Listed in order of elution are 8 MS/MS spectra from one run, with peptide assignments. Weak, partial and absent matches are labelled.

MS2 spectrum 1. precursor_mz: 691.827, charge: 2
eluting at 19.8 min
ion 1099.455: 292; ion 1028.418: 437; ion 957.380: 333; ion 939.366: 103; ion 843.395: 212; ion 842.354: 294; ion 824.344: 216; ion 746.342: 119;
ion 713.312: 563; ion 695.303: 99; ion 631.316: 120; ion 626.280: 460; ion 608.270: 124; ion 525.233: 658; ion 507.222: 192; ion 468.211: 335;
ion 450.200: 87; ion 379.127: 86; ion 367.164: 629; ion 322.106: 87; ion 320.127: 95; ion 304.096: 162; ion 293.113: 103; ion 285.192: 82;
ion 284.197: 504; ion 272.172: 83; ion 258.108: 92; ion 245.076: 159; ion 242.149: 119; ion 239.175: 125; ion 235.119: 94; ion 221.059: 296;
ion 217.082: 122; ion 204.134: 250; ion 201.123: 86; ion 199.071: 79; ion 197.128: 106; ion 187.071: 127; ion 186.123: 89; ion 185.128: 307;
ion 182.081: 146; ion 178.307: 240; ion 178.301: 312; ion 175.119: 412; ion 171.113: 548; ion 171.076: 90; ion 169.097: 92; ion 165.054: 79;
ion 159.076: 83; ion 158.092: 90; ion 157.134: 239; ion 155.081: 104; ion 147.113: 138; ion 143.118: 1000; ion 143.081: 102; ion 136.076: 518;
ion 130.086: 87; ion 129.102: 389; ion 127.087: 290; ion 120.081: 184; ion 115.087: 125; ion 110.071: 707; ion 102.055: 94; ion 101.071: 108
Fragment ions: immonium E (102.055), internal AA-CO (115.087), y1-H2O (129.102), y1-NH3 (130.086), internal AA (143.081), a2 (143.118), y1 (147.113), internal LA-CO (157.134), internal TG (159.076), b2 (171.113), internal LA (185.128), y2-H2O (186.123), internal AD (187.071), internal ES-H2O (199.071), y2 (204.134), internal ES (217.082), internal M(+31.99)G (221.059), internal DE (245.076), internal AAD (258.108), b3 (284.197), internal GTM(+31.99)-H2O (304.096), internal GTM(+31.99) (322.106), y3 (367.164), internal GTM(+31.99)G (379.127), y4-H2O (450.200), y4 (468.211), y5-H2O (507.222), y5 (525.233), y6-H2O (608.270), y6 (626.280), y7-H2O (695.303), y7 (713.312), y8-H2O (824.344), y8 (842.354), y9-H2O (939.366), y9 (957.380), y10 (1028.418), y11 (1099.455)
Best match: GILAADESTGTM(+31.99)GK
Estimated probability: 90%
Lower-ranked matches: none
Matched intensity: 68%
Precursor neutral mass: 1381.639 Da
Residues the ladder does not order: G1-I2

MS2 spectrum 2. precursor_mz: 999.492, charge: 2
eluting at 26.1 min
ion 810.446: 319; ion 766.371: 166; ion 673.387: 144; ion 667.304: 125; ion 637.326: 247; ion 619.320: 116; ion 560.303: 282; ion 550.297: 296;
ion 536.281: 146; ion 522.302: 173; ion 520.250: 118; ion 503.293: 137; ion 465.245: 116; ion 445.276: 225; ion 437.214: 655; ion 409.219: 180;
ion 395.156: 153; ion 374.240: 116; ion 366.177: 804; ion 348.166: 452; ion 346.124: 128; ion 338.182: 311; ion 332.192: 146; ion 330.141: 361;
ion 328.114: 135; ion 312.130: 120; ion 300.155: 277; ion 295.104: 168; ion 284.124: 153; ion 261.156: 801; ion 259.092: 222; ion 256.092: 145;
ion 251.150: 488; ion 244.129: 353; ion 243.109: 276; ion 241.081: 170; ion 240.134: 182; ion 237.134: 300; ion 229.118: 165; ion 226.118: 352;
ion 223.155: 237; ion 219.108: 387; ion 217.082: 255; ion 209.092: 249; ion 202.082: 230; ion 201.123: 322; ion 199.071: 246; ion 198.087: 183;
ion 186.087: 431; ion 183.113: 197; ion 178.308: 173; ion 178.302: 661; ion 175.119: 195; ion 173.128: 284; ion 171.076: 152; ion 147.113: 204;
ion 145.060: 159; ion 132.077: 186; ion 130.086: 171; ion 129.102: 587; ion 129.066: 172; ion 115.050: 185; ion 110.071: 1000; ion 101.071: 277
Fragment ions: immonium Q (101.071), immonium H (110.071), y1-H2O (129.102), y1-NH3 (130.086), y1 (147.113), a2 (173.128), b2-H2O (183.113), b2 (201.123), internal SGG (202.082), b3-H2O (240.134), internal GGQ (243.109), y2-NH3 (244.129), y2 (261.156), internal LDA (300.155), internal SEE-H2O (328.114), internal SGGQ (330.141), internal TVH (338.182), internal SEE (346.124), internal HLD (366.177), y3 (374.240), internal ATVH (409.219), internal HLDA (437.214), y4 (445.276), internal VHLD (465.245), y5 (560.303), y6 (673.387), y7 (810.446)
Best match: LSGGQSEEEATVHLDAINK
Estimated probability: 90%
Lower-ranked matches: none
Matched intensity: 51%
Precursor neutral mass: 1996.969 Da
Residues the ladder does not order: L1-S2, G3-V12

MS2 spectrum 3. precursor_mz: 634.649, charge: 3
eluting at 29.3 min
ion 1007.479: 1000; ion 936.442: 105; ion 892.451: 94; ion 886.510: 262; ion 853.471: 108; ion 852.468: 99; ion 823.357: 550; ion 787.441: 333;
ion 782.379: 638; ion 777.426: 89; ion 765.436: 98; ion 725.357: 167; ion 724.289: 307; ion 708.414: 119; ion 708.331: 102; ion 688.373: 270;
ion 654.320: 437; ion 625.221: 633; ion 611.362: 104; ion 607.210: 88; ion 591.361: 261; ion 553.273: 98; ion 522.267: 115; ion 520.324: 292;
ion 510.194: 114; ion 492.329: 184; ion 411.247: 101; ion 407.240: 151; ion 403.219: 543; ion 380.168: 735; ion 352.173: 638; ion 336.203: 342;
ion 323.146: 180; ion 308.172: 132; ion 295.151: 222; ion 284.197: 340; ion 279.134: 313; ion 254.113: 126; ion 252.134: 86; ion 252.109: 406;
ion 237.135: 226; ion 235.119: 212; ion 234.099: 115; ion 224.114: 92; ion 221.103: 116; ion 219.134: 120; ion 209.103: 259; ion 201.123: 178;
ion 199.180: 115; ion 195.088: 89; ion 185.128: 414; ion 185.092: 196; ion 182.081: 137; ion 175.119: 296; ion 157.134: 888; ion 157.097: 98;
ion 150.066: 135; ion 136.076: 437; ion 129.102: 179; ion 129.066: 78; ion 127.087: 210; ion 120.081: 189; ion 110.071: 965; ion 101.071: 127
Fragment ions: immonium H (110.071), a2 (157.134), b2 (185.128), y2-H2O (201.123), y2 (219.134), internal GGH (252.109), b3 (284.197), internal VHA (308.172), internal AGGH (323.146), internal VVH (336.203), y4 (403.219), internal VVHA (407.240), a5 (492.329), b5 (520.324), y5-H2O (522.267), b6 (591.361), y7 (654.320), y8 (725.357), b8 (777.426), y9 (782.379), b9 (892.451), b10 (1007.479)
Best match: AIVVHAGEDDLGAGGHPSSL
Estimated probability: 99%
Lower-ranked matches: none
Matched intensity: 47%
Precursor neutral mass: 1900.925 Da
Residues the ladder does not order: A1-I2, V4-H5, G7-E8, G14-H16, P17-S18, S19-L20

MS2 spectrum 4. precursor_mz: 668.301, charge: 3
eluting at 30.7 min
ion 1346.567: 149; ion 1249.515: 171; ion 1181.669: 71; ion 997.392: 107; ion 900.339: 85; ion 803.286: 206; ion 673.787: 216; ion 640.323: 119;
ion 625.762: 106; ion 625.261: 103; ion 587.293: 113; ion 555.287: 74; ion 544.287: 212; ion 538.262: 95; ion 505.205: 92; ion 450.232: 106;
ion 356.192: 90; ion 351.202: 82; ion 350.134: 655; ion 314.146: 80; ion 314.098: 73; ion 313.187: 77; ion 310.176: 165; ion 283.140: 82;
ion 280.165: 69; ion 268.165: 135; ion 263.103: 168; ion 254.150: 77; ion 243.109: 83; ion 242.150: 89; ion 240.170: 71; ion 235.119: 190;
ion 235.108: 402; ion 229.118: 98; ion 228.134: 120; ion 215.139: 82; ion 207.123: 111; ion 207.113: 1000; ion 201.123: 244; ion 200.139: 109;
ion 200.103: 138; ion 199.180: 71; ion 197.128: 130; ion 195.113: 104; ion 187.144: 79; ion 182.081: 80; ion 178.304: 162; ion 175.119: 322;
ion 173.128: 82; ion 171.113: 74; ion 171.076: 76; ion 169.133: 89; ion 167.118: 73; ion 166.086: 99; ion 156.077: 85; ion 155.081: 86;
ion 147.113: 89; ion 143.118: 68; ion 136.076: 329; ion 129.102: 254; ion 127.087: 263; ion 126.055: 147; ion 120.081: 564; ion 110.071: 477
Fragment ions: immonium H (110.071), immonium F (120.081), y1-H2O (129.102), immonium Y (136.076), y1 (147.113), internal PP-CO (167.118), internal PP (195.113), internal DI-CO (201.123), a2 (207.113), internal PH-CO (207.123), internal DI (229.118), b2 (235.108), internal PH (235.119), internal FD (263.103), y2 (310.176), b3 (350.134), y4 (544.287), y10 2+ (625.261), y10 2+ 13C (625.762), y11 2+ (673.787), y10 (1249.515), y11 (1346.567)
Best match: SFDIPPPPM(+31.99)DESNPHYK
Estimated probability: 35%
Lower-ranked matches: none
Precursor neutral mass: 2001.881 Da

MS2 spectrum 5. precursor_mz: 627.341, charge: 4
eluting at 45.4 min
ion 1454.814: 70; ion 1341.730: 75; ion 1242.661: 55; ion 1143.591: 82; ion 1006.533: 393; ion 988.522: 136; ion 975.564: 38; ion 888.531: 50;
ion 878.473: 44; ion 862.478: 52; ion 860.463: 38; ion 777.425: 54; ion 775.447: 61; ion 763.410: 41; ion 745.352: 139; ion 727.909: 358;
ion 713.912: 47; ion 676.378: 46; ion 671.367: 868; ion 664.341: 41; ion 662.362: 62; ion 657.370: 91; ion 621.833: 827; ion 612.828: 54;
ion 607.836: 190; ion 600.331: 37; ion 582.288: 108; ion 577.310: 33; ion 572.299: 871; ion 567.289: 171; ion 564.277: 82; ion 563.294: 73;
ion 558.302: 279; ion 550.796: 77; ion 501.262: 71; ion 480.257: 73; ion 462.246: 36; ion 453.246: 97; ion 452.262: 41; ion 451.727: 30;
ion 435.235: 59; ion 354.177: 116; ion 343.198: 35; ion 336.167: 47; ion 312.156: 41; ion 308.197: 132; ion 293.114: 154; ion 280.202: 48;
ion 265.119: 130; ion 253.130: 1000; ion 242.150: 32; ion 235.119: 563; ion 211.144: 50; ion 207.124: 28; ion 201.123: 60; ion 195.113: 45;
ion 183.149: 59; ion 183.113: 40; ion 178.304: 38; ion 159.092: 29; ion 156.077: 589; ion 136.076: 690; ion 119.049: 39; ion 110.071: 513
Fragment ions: -
Best match: not identified
Precursor neutral mass: 2505.335 Da

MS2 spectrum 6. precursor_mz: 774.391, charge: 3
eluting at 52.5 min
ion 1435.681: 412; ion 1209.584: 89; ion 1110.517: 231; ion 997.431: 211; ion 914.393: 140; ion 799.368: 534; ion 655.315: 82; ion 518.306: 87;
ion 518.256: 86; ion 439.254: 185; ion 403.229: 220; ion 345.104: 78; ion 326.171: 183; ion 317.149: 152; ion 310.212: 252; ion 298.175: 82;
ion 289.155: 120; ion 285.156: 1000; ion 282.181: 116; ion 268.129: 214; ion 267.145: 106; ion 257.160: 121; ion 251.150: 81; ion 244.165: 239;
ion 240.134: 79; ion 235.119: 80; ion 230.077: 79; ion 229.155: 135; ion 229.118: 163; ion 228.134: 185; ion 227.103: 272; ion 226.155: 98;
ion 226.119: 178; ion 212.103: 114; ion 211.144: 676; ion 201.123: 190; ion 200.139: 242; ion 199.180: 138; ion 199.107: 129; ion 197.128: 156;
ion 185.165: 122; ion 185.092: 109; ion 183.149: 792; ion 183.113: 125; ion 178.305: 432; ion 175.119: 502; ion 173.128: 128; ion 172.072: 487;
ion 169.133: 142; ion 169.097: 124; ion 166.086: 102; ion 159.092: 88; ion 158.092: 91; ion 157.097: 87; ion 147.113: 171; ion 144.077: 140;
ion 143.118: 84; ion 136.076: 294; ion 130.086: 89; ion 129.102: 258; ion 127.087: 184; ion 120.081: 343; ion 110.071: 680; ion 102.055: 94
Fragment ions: immonium E (102.055), immonium H (110.071), a2 (144.077), y1-NH3 (158.092), b2 (172.072), y1 (175.119), a3 (257.160), b3-H2O (267.145), b3-NH3 (268.129), b3 (285.156), internal LVP (310.212), internal VEP (326.171), y3 (403.229), internal PIVE (439.254), y4 (518.256), y5 (655.315), y7 (799.368), y8 (914.393), y9-CH4SO (997.431), y10-CH4SO (1110.517), y11-CH4SO (1209.584), y13-CH4SO (1435.681)
Best match: NGLVPIVEPEVLM(+15.99)DGSHDLDR
Estimated probability: 90%
Lower-ranked matches: none
Matched intensity: 45%
Precursor neutral mass: 2320.151 Da
Residues the ladder does not order: N1-G2, V4-M13, G15-S16, L19-D20

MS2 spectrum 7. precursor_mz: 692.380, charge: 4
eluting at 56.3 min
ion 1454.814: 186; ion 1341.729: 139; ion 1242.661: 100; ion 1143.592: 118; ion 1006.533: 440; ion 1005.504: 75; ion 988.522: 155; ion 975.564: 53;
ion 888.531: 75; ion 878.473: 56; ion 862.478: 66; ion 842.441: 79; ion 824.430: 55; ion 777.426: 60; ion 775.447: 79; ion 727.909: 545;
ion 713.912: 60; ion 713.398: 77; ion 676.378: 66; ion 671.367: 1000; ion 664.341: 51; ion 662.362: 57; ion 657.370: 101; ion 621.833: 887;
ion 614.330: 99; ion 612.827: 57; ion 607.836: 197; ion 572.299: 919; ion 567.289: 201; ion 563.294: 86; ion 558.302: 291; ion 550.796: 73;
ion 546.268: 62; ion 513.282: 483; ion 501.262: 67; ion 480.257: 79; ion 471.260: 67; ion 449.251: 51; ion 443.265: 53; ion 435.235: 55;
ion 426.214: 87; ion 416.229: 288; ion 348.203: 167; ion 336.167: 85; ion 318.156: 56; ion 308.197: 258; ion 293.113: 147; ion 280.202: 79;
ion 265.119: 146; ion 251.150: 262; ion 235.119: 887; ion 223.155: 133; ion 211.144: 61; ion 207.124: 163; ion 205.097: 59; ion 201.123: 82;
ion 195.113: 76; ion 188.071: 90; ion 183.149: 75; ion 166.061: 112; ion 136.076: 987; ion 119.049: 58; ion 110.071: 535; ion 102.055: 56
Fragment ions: -
Best match: none found
Precursor neutral mass: 2765.491 Da

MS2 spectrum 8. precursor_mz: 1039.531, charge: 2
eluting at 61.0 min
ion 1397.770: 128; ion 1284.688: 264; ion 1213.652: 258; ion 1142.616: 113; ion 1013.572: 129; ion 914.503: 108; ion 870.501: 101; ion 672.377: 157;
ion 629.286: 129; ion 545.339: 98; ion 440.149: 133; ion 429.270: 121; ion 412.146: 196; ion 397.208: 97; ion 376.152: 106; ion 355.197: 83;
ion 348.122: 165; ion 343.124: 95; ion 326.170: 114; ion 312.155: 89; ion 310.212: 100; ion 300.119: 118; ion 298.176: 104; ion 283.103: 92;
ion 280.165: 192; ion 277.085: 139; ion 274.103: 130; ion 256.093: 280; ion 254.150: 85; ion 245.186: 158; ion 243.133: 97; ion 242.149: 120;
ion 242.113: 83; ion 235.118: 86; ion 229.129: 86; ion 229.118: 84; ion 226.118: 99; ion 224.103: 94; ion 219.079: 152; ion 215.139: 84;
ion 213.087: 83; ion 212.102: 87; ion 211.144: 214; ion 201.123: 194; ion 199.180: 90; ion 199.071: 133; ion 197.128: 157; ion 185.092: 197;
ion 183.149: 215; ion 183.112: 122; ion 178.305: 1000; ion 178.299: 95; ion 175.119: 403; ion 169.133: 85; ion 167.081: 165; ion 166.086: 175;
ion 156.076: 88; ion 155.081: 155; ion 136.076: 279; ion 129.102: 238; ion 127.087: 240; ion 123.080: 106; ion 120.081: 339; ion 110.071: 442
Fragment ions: immonium Y (136.076), y1 (175.119), y2-NH3 (229.129), b3 (242.149), y7 (672.377), y9 (914.503), y10 (1013.572), y11 (1142.616), y12 (1213.652), y13 (1284.688), y14 (1397.770)
Best match: AAVM(+15.99)EYLAAEVLELAGNAAR
Estimated probability: 90%
Lower-ranked matches: none
Matched intensity: 20%
Precursor neutral mass: 2077.047 Da
Residues the ladder does not order: A1-V3, M4-Y6, L12-E13, L14-A19

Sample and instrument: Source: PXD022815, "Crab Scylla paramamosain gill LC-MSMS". The origin of the sample is Scylla paramamosain. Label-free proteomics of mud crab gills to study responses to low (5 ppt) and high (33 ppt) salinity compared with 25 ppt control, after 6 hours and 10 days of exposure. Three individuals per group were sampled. The protease here was trypsin. Instrument: Orbitrap Fusion Lumos (fragmentation by HCD).